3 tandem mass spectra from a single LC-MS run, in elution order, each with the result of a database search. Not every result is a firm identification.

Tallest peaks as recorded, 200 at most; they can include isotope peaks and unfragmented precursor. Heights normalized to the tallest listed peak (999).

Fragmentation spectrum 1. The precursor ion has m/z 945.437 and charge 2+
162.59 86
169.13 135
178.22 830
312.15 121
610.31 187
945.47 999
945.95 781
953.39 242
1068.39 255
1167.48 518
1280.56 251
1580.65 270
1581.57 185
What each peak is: y_8 = 953.39, y_9 = 1068.39, y_10 = 1167.48, y_11 = 1280.56, y_14 = 1580.65, b_6 = 610.31, PVD internal = 312.15
Suggested sequence: IPVDGQIVDMNGDEMTR
How sure: 0.90
Residues whose order the peaks leave open: I1-V3, D4-Q6, M10-R17

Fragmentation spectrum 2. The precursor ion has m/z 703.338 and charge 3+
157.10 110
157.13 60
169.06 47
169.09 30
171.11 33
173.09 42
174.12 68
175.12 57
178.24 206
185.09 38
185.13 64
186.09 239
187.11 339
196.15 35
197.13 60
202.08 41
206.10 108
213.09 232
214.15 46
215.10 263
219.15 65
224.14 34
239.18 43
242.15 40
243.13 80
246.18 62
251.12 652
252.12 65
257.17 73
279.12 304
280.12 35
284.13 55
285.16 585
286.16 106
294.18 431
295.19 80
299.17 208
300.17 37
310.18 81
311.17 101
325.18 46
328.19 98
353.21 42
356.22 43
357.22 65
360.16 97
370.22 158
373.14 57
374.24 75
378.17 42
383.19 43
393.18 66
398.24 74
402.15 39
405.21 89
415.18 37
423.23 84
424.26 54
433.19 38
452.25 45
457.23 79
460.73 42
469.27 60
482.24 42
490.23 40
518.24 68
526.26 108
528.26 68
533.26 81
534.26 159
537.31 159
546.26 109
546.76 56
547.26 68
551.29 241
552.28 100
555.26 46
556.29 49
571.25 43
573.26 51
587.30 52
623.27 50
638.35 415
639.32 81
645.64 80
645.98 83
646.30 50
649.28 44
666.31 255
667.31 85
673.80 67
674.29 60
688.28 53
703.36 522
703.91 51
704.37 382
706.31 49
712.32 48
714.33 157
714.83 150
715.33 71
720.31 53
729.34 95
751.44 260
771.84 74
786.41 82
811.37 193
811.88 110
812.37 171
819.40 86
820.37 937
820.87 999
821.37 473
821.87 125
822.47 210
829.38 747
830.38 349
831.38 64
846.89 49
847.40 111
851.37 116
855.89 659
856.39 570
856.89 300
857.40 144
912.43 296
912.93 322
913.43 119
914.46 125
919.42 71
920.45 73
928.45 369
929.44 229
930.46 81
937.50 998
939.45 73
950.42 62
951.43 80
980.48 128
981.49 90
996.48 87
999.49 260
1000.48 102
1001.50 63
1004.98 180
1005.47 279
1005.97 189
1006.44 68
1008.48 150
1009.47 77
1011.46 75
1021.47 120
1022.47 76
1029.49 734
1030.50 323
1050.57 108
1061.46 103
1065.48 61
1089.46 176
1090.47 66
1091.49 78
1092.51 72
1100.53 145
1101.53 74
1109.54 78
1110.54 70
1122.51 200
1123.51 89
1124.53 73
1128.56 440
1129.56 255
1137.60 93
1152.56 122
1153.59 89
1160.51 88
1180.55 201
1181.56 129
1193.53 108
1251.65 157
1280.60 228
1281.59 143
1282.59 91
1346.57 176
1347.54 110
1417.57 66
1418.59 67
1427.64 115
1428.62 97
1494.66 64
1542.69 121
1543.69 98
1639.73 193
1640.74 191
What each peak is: -
Suggested sequence: not identified

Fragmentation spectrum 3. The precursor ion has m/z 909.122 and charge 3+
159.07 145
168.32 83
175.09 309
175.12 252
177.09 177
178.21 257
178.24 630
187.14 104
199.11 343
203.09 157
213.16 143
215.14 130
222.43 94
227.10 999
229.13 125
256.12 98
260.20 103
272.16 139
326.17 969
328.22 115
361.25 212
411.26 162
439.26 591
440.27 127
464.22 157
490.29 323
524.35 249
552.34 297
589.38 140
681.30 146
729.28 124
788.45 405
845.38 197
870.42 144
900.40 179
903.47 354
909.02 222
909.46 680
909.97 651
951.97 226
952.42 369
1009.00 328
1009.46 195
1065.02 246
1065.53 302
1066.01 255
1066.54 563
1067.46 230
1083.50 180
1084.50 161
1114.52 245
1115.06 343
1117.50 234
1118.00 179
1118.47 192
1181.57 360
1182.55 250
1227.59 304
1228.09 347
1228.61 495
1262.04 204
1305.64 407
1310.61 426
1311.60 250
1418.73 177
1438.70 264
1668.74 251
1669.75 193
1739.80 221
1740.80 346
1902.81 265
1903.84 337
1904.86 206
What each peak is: y_2 = 260.20, y_3 = 361.25, y_4 = 490.29, y_7 = 788.45, y_8 = 903.47, y_9 = 1066.54, y_10 = 1181.57, y_11 = 1310.61, y_12 = 1438.70, y_14 = 1668.74, y_15 = 1739.80, y_18^2 = 1065.02, y_21^2 = 1227.59, b_2 = 159.07, b_3 = 272.16, PEV internal = 326.17, IPEV internal = 439.26, PEVLL internal = 552.34, y_18^2 13C = 1065.53, y_21^2 13C = 1228.09, y_14 13C = 1669.75, y_15 13C = 1740.80
Suggested sequence: SAIPEVLLYADDKEDYDAQVETLK
How sure: 0.99
Residues whose order the peaks leave open: S1-A2, P4-V6, L7-Y9, A18-V20, L23-K24

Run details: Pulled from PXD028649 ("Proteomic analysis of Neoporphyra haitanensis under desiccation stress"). organism=Pyropia haitanensis. The study asks how the intertidal red alga Neoporphyra haitanensis responds at the protein level to desiccation and rehydration cycling. Thalli were air-dried to set relative water contents and then rehydrated. These runs compare fully hydrated thalli with thalli dried to 5% relative water content, using label-free proteomics. Experimental condition: material: thalli; treatment: hydrated (control). Enzymatic digestion was performed using trypsin. Acquisition: HCD on Orbitrap Fusion Lumos.